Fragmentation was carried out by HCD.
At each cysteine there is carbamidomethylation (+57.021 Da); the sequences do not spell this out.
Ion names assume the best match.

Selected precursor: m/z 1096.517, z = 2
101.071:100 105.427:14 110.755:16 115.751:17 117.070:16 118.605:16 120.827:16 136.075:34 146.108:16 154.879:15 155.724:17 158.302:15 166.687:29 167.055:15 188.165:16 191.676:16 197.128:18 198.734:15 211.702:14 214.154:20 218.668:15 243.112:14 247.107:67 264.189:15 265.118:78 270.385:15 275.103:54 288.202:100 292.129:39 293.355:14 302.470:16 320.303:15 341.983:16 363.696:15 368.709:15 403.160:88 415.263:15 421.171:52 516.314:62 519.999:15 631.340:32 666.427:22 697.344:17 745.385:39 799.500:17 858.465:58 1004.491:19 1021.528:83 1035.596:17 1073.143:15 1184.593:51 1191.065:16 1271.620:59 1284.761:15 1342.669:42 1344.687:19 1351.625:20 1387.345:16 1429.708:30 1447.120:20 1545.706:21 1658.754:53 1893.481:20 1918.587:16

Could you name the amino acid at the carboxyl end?
Leucine or isoleucine, symbol L/I.

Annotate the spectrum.
y2 +RI at 288.202; y4 +LD at 516.314; y5 +D at 631.340; y6 +N at 745.385; y7 +L at 858.465; y8 +Y at 1021.528; y9 +Y at 1184.593; y10 +S at 1271.620; y11 +A at 1342.669; y12 +S at 1429.708; y14 +ND at 1658.754; b3 +EYQ at 421.171; y8-NH3 at 1004.491; b2-H2O at 275.103; b3-H2O at 403.160; a2 at 265.118; int(YQ) at 292.129; immonium Q at 101.071; immonium Y at 136.075

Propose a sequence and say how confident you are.
EYQLNDSASYYLNDLDRI
Estimated confidence: very strong, 99%
Runners-up: none in contention

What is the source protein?
Guanine nucleotide-binding protein G(i) subunit alpha-3 (GNAI3, P08754), residues 145 to 162.

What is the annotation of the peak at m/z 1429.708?
The m/z 1429.708 peak is y12, meaning the last 12 residues (SASYYLNDLDRI), charge 1+.

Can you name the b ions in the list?
b3.

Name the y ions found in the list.
y2, y4, y5, y6, y7, y8, y9, y10, y11, y12 and y14.